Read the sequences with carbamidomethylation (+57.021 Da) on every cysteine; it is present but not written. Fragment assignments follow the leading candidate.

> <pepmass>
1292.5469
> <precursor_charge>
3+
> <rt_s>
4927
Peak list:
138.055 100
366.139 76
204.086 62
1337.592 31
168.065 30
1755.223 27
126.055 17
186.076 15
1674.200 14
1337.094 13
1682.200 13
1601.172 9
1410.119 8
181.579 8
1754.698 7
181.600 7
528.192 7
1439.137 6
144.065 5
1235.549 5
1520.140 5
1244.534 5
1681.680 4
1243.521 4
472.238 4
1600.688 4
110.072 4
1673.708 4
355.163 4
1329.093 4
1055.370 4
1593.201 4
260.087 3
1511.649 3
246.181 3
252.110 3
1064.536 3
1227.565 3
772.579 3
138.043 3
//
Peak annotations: 110.07: Imm-H, 138.06: HexNAc fragment, 144.07: HexNAc fragment, 168.07: HexNAc-2H2O, 186.08: HexNAc-H2O, 204.09: HexNAc, 246.18: y2, 252.11: internal HN, 260.09: b3, 355.16: b4-H2O, 366.14: HexHexNAc, 472.24: b5, 528.19: Hex2HexNAc, 1064.54: b10, 1235.55: Y0²⁺, 1243.52: y11, 1244.53: y11 iso1, 1337.09: Y1²⁺, 1337.59: Y1²⁺ iso1, 1410.12: Y1+Fuc²⁺, 1600.69: Y4²⁺
Best hit: DGSIVIHNLDYSDN(HexNAc3Hex4Fuc1)GTFTCDVK isolated at M+2, probability 90%
Chemical formula: C159H249N31O78S
Calculated monoisotopic mass: 3872.6191 Da
Explained intensity: 73%
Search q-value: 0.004
Source protein: Myelin protein P0 (MPZ, P25189)
Protein positions: 109-130
Species: Homo sapiens
Measured neutral mass: 3874.619 Da (M+2 peak)

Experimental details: Sample: Homo sapiens. The sample: material: sural nerve tissue, fresh frozen; extract: RIPA buffer, Bullet Blender. The protein sample was treated with trypsin for digestion. Fragment spectra were generated by HCD and measured on Orbitrap Eclipse.